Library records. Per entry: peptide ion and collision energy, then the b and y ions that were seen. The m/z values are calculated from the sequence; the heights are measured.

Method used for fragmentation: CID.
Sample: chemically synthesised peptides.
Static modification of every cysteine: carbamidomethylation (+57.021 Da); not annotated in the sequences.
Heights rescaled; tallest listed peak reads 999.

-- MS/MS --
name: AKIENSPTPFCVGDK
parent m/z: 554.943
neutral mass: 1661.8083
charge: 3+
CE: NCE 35
200.139 : 50 "b2", 313.223 : 20 "b3", 319.161 : 50 "y3", 370.701 : 10 "b7^2+", 411.694 : 999 "y7^2+", 418.230 : 30 "y4", 421.224 : 210 "b8^2+", 442.266 : 40 "b4", 462.218 : 20 "y8^2+", 469.751 : 10 "b9^2+"
510.745 : 50 "y9^2+", 543.285 : 300 "b10^2+", 578.260 : 70 "y5", 611.282 : 20 "y11^2+", 623.300 : 50 "b11^2+", 643.341 : 70 "b6", 672.834 : 10 "b12^2+", 701.345 : 20 "b13^2+", 725.329 : 100 "y6", 732.345 : 20 "y13^2+"
740.394 : 20 "b7", 758.859 : 20 "b14^2+", 822.381 : 380 "y7", 841.441 : 340 "b8", 923.429 : 10 "y8"

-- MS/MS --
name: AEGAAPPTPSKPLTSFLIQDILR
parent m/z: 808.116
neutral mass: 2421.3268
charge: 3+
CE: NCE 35
329.146 : 20 "b4", 400.183 : 70 "b5", 401.287 : 30 "y3", 516.314 : 40 "y4", 609.330 : 10 "b13^2+", 644.373 : 70 "y5", 659.890 : 10 "y11^2+", 695.336 : 40 "b8", 708.417 : 20 "y12^2+", 757.457 : 100 "y6"
772.464 : 20 "y13^2+", 776.904 : 30 "b16^2+", 833.446 : 40 "b17^2+", 864.506 : 40 "y15^2+", 870.541 : 80 "y7", 889.988 : 30 "b18^2+", 954.017 : 20 "b19^2+", 963.557 : 50 "y17^2+", 1012.083 : 999 "y18^2+", 1017.609 : 20 "y8"
1047.602 : 90 "y19^2+", 1068.073 : 30 "b21^2+", 1083.120 : 20 "y20^2+", 1104.641 : 30 "y9", 1111.631 : 70 "y21^2+", 1124.615 : 40 "b22^2+", 1205.689 : 10 "y10"

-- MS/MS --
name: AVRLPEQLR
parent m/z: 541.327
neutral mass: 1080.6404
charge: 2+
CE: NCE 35
171.113 : 40 "b2", 175.119 : 230 "y1", 269.179 : 10 "b5^2+", 273.156 : 20 "y4^2+", 288.203 : 40 "y2", 321.682 : 80 "y5^2+", 327.214 : 360 "b3", 333.700 : 40 "b6^2+", 378.224 : 30 "y6^2+", 397.730 : 220 "b7^2+"
416.262 : 539 "y3", 440.298 : 260 "b4", 454.272 : 90 "b8^2+", 456.275 : 330 "y7^2+", 505.809 : 170 "y8^2+", 545.304 : 40 "y4", 642.357 : 999 "y5", 666.393 : 659 "b6", 755.441 : 689 "y6", 794.452 : 410 "b7"
907.536 : 440 "b8"

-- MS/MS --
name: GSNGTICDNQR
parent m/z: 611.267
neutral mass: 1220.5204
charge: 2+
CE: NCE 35
303.178 : 42 "y2", 316.125 : 62 "b4", 417.220 : 187 "y3", 482.219 : 42 "y8^2+", 530.257 : 395 "b6", 532.247 : 229 "y4", 539.241 : 291 "y9^2+", 690.288 : 42 "b7", 692.278 : 999 "y5", 805.362 : 624 "y6"
906.410 : 166 "y7", 919.357 : 21 "b9", 963.431 : 208 "y8", 1047.416 : 42 "b10"

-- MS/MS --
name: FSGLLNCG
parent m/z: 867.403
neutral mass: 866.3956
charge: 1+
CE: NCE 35
292.129 : 45 "b3", 350.113 : 575 "y3", 405.213 : 136 "b4", 463.197 : 500 "y4", 518.297 : 530 "b5", 576.281 : 121 "y5", 632.340 : 999 "b6", 633.302 : 439 "y6", 720.334 : 91 "y7", 792.371 : 863 "b7"

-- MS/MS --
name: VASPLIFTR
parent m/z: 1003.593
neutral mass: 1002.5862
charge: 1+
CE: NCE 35
355.198 : 20 "b4", 423.235 : 500 "y3", 468.282 : 460 "b5", 536.319 : 500 "y4", 581.366 : 519 "b6", 649.403 : 120 "y5", 728.434 : 240 "b7", 746.456 : 999 "y6", 829.482 : 110 "b8", 833.488 : 320 "y7"
904.525 : 190 "y8"

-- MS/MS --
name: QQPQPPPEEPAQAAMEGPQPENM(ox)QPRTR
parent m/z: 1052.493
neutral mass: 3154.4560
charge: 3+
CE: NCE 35
482.236 : 23 "b4", 572.780 : 23 "y9^2+", 713.846 : 57 "y12^2+", 1031.479 : 23 "b9", 1062.999 : 34 "y19^2+", 1127.521 : 34 "y20^2+", 1128.532 : 11 "b10", 1240.568 : 57 "y22^2+", 1289.095 : 149 "y23^2+", 1337.621 : 999 "y24^2+"
1450.177 : 585 "y26^2+"

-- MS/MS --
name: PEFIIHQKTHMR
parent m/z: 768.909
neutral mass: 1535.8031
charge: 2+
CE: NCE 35
227.103 : 60 "b2", 306.159 : 40 "y2", 369.203 : 10 "b6^2+", 374.171 : 340 "b3", 400.713 : 30 "y6^2+", 443.218 : 110 "y3", 469.243 : 90 "y7^2+", 487.255 : 270 "b4", 497.279 : 420 "b8^2+", 525.785 : 90 "y8^2+"
544.266 : 390 "y4", 582.327 : 100 "y9^2+", 600.339 : 160 "b5", 616.333 : 10 "b10^2+", 655.861 : 729 "y10^2+", 672.361 : 320 "y5", 681.853 : 60 "b11^2+", 720.382 : 150 "y11^2+", 737.398 : 450 "b6", 800.420 : 390 "y6"
865.457 : 190 "b7", 937.478 : 999 "y7", 993.552 : 180 "b8", 1050.562 : 500 "y8", 1094.599 : 40 "b9", 1163.647 : 100 "y9", 1231.658 : 50 "b10", 1310.715 : 40 "y10", 1362.699 : 120 "b11"

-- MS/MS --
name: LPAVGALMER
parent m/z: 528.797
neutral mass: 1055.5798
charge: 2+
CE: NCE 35
175.119 : 20 "y1", 211.144 : 70 "b2", 282.181 : 90 "b3", 304.162 : 20 "y2", 381.250 : 110 "b4", 435.202 : 70 "y3", 438.271 : 30 "b5", 472.255 : 999 "y9^2+", 509.308 : 40 "b6", 548.286 : 90 "y4"
619.323 : 90 "y5", 622.392 : 20 "b7", 676.345 : 679 "y6", 753.433 : 10 "b8", 775.413 : 250 "y7", 846.450 : 290 "y8", 882.475 : 20 "b9", 943.503 : 60 "y9"